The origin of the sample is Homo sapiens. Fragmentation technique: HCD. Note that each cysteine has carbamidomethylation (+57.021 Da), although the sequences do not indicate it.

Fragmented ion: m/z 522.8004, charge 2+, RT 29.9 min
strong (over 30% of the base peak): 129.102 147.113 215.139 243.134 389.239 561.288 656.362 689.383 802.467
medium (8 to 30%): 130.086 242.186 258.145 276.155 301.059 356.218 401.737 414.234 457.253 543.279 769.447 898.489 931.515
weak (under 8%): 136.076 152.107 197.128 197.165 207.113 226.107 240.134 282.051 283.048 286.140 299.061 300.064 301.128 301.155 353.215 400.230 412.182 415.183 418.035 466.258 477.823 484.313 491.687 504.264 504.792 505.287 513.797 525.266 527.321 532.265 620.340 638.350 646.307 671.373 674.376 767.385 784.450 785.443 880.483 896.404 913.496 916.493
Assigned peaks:
ion	m/z
y1 +K	147.113
y2 +E	276.155
y3 +I	389.239
y4 +D	504.264
y5 +G	561.288
y6 +K	689.383
y7 +L	802.467
y7^2+	401.737
y8 +E	931.515
y8^2+	466.258
b2 +LE	243.134
b3 +L	356.218
b4 +K	484.313
b6 +GD	656.362
b7 +I	769.447
b8 +E	898.489
y1-H2O	129.102
y1-NH3	130.086
y2-H2O	258.145
y5-H2O	543.279
y6-H2O	671.373
y7-H2O	784.450
y7-NH3	785.443
y8-H2O	913.496
y8-H2O^2+	457.253
b6-H2O	638.350
b8-H2O	880.483
a2	215.139
prec-H2O^2+	513.797
internal-LK	242.186
internal-GDI	286.140
internal-LKGD	414.234
internal-GDIE	415.183
Peptide call: LELKGDIEK
Match confidence: very high
Could also be: nothing close
Molecular formula: C46H81N11O16; Monoisotopic mass: 1043.5863 Da; Precursor error: -0.0 ppm; Bond coverage: 8 of 8; Protein: Annexin A1 (ANXA1, P04083); Organism: Homo sapiens; Observed mass: 1043.586 Da; Order not shown by the fragments: none